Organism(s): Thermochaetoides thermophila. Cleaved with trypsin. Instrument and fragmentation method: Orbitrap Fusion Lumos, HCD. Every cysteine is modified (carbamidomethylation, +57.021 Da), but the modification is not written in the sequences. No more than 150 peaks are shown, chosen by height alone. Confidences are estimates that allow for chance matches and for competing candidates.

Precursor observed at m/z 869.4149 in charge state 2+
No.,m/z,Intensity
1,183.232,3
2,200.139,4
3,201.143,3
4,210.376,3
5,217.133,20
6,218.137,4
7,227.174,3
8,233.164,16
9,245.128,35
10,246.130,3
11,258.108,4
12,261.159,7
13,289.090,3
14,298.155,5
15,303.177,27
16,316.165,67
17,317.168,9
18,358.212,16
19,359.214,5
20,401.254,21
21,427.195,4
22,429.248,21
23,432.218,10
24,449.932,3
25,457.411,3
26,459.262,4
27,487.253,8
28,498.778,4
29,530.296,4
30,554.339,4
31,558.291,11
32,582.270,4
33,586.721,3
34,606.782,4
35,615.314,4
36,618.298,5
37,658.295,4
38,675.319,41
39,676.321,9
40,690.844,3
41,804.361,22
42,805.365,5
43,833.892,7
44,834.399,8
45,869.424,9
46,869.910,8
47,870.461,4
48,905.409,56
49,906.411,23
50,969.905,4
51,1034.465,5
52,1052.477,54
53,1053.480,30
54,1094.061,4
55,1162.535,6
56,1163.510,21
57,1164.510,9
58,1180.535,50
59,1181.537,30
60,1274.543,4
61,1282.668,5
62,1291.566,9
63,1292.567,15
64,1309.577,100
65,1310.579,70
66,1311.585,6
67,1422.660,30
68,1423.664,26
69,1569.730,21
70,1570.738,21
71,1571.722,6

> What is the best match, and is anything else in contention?
APFIEQFTEGWEQR
ID confidence: confident

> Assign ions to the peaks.
y2 (303.177), y3 (432.218), y4 (618.298), y5 (675.319), y6 (804.361), y7 (905.409), y8 (1052.477), y9 (1180.535), y10 (1309.577), y11 (1422.660), y12 (1569.730), y13++ (833.892), b3 (316.165), b4 (429.248), b5 (558.291), y5-NH3 (658.295), y8-H2O (1034.465), y9-H2O (1162.535), y9-NH3 (1163.510), y10-H2O (1291.566), b3-H2O (298.155), a4 (401.254), a5 (530.296), int PF-CO (217.133), int FI-CO (233.164), int PF (245.128), int EQ (258.108), int FI (261.159), int PFI (358.212), int PFIE (487.253), int PFIEQ (615.314), int PF-CO iso1 (218.137), int PF iso1 (246.130), b3 iso1 (317.168), int PFI iso1 (359.214), y5 iso1 (676.321), y6 iso1 (805.365), y13++ iso1 (834.399), y7 iso1 (906.411), y8 iso1 (1053.480), y9-NH3 iso1 (1164.510), y9 iso1 (1181.537), y10 iso1 (1310.579), y10 iso2 (1311.585), y11 iso1 (1423.664), y12 iso1 (1570.738)